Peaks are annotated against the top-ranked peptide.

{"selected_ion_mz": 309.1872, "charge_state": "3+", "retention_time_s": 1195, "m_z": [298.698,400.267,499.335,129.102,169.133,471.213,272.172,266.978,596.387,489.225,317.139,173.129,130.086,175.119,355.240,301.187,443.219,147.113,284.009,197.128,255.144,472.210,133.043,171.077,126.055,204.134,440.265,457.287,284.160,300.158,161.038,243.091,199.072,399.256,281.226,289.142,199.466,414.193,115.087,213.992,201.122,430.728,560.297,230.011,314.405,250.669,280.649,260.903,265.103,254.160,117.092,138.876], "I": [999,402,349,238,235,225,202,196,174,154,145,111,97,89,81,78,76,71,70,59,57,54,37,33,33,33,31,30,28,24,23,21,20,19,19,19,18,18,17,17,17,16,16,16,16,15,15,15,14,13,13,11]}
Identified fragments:
175.119: y1
272.172: y2
400.267: y3
499.335: y4
596.387: y5
298.698: y5++
199.466: y5+++
355.240: y6++
254.160: y2-H2O
255.144: y2-NH3
199.072: b2-H2O
169.133: internal PV-CO
173.129: internal SL-CO
197.128: internal PV
201.122: internal SL
Best candidate: ESLPVKPR
Estimated probability: 0.99
Mods: none; Elemental formula: C41H72N12O12; Explained intensity: 59%; Backbone bonds with an ion: 6 of 7; Source protein: SH2 domain-containing protein 4A (SH2D4A, Q9H788); Organism: Homo sapiens; Residues whose order the peaks leave open: E1-S2

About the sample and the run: The sample was taken from Homo sapiens. Digested with trypsin. Peptides were fragmented with HCD.